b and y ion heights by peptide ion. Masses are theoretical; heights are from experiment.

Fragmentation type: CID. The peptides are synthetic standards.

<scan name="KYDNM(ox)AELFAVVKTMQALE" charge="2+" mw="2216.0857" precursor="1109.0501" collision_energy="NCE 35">
<ms2>
<Peak mz="407.193" intensity="9" label="b_3+"/>
<Peak mz="460.240" intensity="5" label="y_4+"/>
<Peak mz="509.784" intensity="1" label="y_9++"/>
<Peak mz="521.235" intensity="4" label="b_4+"/>
<Peak mz="545.302" intensity="7" label="y_10++"/>
<Peak mz="591.281" intensity="11" label="y_5+"/>
<Peak mz="600.274" intensity="9" label="b_10++"/>
<Peak mz="668.271" intensity="10" label="b_5+"/>
<Peak mz="675.378" intensity="6" label="y_12++"/>
<Peak mz="692.328" intensity="10" label="y_6+"/>
<Peak mz="699.342" intensity="15" label="b_12++"/>
<Peak mz="739.308" intensity="10" label="b_6+"/>
<Peak mz="763.390" intensity="5" label="b_13++"/>
<Peak mz="775.418" intensity="11" label="y_14++"/>
<Peak mz="820.423" intensity="28" label="y_7+"/>
<Peak mz="868.351" intensity="23" label="b_7+"/>
<Peak mz="879.434" intensity="6" label="b_15++"/>
<Peak mz="919.492" intensity="30" label="y_8+"/>
<Peak mz="943.463" intensity="58" label="b_16++"/>
<Peak mz="963.471" intensity="17" label="y_17++"/>
<Peak mz="981.435" intensity="24" label="b_8+"/>
<Peak mz="1018.560" intensity="29" label="y_9+"/>
<Peak mz="1035.524" intensity="100" label="b_18++"/>
<Peak mz="1045.003" intensity="62" label="y_18++"/>
<Peak mz="1089.597" intensity="37" label="y_10+"/>
<Peak mz="1128.503" intensity="8" label="b_9+"/>
<Peak mz="1199.540" intensity="19" label="b_10+"/>
<Peak mz="1236.666" intensity="19" label="y_11+"/>
<Peak mz="1298.609" intensity="27" label="b_11+"/>
<Peak mz="1349.750" intensity="12" label="y_12+"/>
<Peak mz="1397.677" intensity="30" label="b_12+"/>
<Peak mz="1478.792" intensity="8" label="y_13+"/>
<Peak mz="1525.772" intensity="8" label="b_13+"/>
<Peak mz="1549.829" intensity="7" label="y_14+"/>
<Peak mz="1626.820" intensity="3" label="b_14+"/>
<Peak mz="1696.865" intensity="5" label="y_15+"/>
<Peak mz="1757.860" intensity="2" label="b_15+"/>
<Peak mz="1810.908" intensity="8" label="y_16+"/>
<Peak mz="1925.935" intensity="1" label="y_17+"/>
</ms2>
</scan>

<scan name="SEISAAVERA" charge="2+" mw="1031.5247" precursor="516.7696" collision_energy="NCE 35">
<ms2>
<Peak mz="217.082" intensity="20" label="b_2+"/>
<Peak mz="246.156" intensity="7" label="y_2+"/>
<Peak mz="330.166" intensity="13" label="b_3+"/>
<Peak mz="352.190" intensity="1" label="y_7++"/>
<Peak mz="375.199" intensity="24" label="y_3+"/>
<Peak mz="408.732" intensity="16" label="y_8++"/>
<Peak mz="417.198" intensity="13" label="b_4+"/>
<Peak mz="472.246" intensity="100" label="b_9++"/>
<Peak mz="473.254" intensity="29" label="y_9++"/>
<Peak mz="474.267" intensity="26" label="y_4+"/>
<Peak mz="488.235" intensity="18" label="b_5+"/>
<Peak mz="545.304" intensity="33" label="y_5+"/>
<Peak mz="559.272" intensity="11" label="b_6+"/>
<Peak mz="616.341" intensity="16" label="y_6+"/>
<Peak mz="658.341" intensity="10" label="b_7+"/>
<Peak mz="703.373" intensity="33" label="y_7+"/>
<Peak mz="787.383" intensity="5" label="b_8+"/>
<Peak mz="816.457" intensity="24" label="y_8+"/>
</ms2>
</scan>

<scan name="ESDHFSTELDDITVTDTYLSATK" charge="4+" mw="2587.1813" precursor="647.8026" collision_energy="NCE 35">
<ms2>
<Peak mz="217.082" intensity="3" label="b_2+"/>
<Peak mz="235.088" intensity="1" label="b_4++"/>
<Peak mz="248.160" intensity="1" label="y_2+"/>
<Peak mz="260.160" intensity="1" label="y_5++"/>
<Peak mz="319.198" intensity="6" label="y_3+"/>
<Peak mz="332.109" intensity="2" label="b_3+"/>
<Peak mz="341.692" intensity="2" label="y_6++"/>
<Peak mz="352.138" intensity="1" label="b_6++"/>
<Peak mz="392.216" intensity="2" label="y_7++"/>
<Peak mz="402.662" intensity="2" label="b_7++"/>
<Peak mz="406.230" intensity="13" label="y_4+"/>
<Peak mz="449.729" intensity="39" label="y_8++"/>
<Peak mz="467.183" intensity="9" label="b_8++"/>
<Peak mz="469.168" intensity="3" label="b_4+"/>
<Peak mz="519.314" intensity="21" label="y_5+"/>
<Peak mz="523.725" intensity="8" label="b_9++"/>
<Peak mz="549.787" intensity="7" label="y_10++"/>
<Peak mz="581.238" intensity="11" label="b_10++"/>
<Peak mz="600.311" intensity="15" label="y_11++"/>
<Peak mz="638.752" intensity="100" label="b_11++"/>
<Peak mz="656.853" intensity="4" label="y_12++"/>
<Peak mz="682.377" intensity="12" label="y_6+"/>
<Peak mz="695.294" intensity="12" label="b_12++"/>
<Peak mz="703.268" intensity="9" label="b_6+"/>
<Peak mz="714.367" intensity="16" label="y_13++"/>
<Peak mz="745.818" intensity="17" label="b_13++"/>
<Peak mz="753.034" intensity="2" label="y_20+++"/>
<Peak mz="771.880" intensity="40" label="y_14++"/>
<Peak mz="783.425" intensity="14" label="y_7+"/>
<Peak mz="791.376" intensity="4" label="y_21+++"/>
<Peak mz="795.352" intensity="9" label="b_14++"/>
<Peak mz="804.316" intensity="3" label="b_7+"/>
<Peak mz="820.387" intensity="21" label="y_22+++"/>
<Peak mz="828.422" intensity="66" label="y_15++"/>
<Peak mz="845.876" intensity="4" label="b_15++"/>
<Peak mz="898.452" intensity="18" label="y_8+"/>
<Peak mz="903.389" intensity="4" label="b_16++"/>
<Peak mz="933.358" intensity="6" label="b_8+"/>
<Peak mz="953.913" intensity="5" label="b_17++"/>
<Peak mz="999.499" intensity="19" label="y_9+"/>
<Peak mz="1046.443" intensity="2" label="b_9+"/>
<Peak mz="1060.518" intensity="1" label="y_19++"/>
<Peak mz="1091.987" intensity="1" label="b_19++"/>
<Peak mz="1098.568" intensity="3" label="y_10+"/>
<Peak mz="1161.469" intensity="1" label="b_10+"/>
<Peak mz="1199.615" intensity="2" label="y_11+"/>
<Peak mz="1230.077" intensity="1" label="y_22++"/>
<Peak mz="1276.496" intensity="1" label="b_11+"/>
<Peak mz="1312.699" intensity="1" label="y_12+"/>
<Peak mz="1490.628" intensity="1" label="b_13+"/>
</ms2>
</scan>

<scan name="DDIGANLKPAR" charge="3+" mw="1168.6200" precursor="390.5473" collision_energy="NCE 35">
<ms2>
<Peak mz="172.108" intensity="1" label="y_3++"/>
<Peak mz="175.119" intensity="1" label="y_1+"/>
<Peak mz="231.061" intensity="19" label="b_2+"/>
<Peak mz="236.156" intensity="1" label="y_4++"/>
<Peak mz="246.156" intensity="1" label="y_2+"/>
<Peak mz="292.698" intensity="1" label="y_5++"/>
<Peak mz="343.209" intensity="4" label="y_3+"/>
<Peak mz="344.145" intensity="12" label="b_3+"/>
<Peak mz="349.719" intensity="3" label="y_6++"/>
<Peak mz="385.238" intensity="2" label="y_7++"/>
<Peak mz="413.748" intensity="100" label="y_8++"/>
<Peak mz="414.217" intensity="42" label="b_8++"/>
<Peak mz="462.743" intensity="1" label="b_9++"/>
<Peak mz="470.290" intensity="79" label="y_9++"/>
<Peak mz="471.304" intensity="36" label="y_4+"/>
<Peak mz="472.204" intensity="1" label="b_5+"/>
<Peak mz="498.261" intensity="1" label="b_10++"/>
<Peak mz="527.804" intensity="2" label="y_10++"/>
<Peak mz="584.388" intensity="1" label="y_5+"/>
<Peak mz="586.247" intensity="1" label="b_6+"/>
<Peak mz="698.431" intensity="1" label="y_6+"/>
<Peak mz="699.331" intensity="1" label="b_7+"/>
<Peak mz="769.468" intensity="1" label="y_7+"/>
<Peak mz="826.489" intensity="1" label="y_8+"/>
<Peak mz="827.426" intensity="1" label="b_8+"/>
</ms2>
</scan>